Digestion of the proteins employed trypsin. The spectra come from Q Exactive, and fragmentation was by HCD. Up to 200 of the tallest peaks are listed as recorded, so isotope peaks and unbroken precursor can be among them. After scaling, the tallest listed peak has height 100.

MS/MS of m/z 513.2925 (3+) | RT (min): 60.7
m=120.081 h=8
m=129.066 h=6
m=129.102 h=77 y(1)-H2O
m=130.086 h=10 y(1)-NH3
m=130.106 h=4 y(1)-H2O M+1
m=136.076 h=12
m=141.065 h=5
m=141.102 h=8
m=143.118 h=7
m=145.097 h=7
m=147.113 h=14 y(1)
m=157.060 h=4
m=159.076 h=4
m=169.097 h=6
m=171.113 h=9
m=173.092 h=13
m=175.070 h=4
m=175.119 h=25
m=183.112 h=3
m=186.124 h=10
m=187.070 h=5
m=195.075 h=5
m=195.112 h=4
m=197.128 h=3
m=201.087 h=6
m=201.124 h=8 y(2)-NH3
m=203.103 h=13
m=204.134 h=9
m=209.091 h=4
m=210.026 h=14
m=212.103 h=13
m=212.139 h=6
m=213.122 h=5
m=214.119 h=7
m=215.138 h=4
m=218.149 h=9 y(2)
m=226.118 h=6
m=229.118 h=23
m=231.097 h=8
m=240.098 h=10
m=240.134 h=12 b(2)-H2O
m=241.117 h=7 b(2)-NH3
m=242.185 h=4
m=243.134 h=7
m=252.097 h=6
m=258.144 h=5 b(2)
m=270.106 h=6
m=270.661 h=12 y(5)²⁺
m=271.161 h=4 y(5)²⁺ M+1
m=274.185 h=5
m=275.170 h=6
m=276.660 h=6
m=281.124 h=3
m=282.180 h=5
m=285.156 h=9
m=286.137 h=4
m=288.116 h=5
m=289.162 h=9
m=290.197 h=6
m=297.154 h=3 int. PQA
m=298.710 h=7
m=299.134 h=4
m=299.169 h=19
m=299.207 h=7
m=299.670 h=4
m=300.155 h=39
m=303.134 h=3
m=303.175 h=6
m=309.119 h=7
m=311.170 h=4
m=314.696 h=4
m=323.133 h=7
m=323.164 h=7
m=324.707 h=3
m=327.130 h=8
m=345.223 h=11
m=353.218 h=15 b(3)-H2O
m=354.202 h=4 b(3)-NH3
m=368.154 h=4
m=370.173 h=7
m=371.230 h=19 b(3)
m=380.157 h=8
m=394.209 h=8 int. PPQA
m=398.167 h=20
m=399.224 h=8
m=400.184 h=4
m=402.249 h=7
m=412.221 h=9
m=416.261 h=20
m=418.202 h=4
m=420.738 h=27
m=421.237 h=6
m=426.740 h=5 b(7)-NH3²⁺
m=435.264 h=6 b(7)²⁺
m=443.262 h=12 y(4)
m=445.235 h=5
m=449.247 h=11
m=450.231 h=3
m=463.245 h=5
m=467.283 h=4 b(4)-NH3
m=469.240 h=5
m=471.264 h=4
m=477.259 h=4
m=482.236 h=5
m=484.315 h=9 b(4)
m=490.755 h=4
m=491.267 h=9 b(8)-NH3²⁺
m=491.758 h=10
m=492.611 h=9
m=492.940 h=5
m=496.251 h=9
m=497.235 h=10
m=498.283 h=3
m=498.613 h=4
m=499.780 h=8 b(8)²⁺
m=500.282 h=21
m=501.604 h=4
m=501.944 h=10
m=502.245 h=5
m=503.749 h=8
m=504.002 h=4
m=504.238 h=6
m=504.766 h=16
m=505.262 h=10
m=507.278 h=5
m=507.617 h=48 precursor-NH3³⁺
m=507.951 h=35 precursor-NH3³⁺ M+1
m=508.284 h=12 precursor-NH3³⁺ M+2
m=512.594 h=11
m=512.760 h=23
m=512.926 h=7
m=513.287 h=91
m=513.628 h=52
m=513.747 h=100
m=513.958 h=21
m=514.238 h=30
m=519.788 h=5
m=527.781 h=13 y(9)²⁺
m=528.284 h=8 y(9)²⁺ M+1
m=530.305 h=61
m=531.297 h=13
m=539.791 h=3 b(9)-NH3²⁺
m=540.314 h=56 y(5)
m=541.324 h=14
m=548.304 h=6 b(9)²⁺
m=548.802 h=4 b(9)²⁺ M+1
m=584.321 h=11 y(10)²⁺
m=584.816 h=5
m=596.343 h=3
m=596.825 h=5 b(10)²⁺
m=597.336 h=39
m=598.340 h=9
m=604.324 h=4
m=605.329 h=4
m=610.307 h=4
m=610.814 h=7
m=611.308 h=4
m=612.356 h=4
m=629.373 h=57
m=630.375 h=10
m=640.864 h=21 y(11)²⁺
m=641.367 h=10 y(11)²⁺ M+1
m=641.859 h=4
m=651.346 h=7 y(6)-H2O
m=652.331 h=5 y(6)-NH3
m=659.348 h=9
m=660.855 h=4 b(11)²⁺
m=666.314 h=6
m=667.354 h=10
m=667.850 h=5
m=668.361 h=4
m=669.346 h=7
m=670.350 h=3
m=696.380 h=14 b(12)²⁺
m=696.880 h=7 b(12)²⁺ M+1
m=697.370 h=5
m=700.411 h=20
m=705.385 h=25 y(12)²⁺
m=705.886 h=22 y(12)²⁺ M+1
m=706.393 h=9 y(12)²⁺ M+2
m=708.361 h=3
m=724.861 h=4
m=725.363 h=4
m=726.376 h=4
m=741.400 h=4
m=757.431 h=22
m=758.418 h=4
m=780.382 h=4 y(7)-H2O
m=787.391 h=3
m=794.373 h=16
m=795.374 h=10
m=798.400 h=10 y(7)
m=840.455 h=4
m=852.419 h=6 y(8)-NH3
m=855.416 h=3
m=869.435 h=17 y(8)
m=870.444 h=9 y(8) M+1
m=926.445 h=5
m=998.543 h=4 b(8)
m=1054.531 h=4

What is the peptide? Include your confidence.
KEILK(+57.02)AEEPPQAK
Confidence: high

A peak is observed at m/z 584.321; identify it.
The ion observed at m/z 584.321 is y(10)²⁺. It represents the last 10 residues (LKAEEPPQAK), charge 2+.

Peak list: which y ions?
y1, y2, y4, y5, y7, y8, y9, y10, y11 and y12.

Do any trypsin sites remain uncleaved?
1 missed, following K1.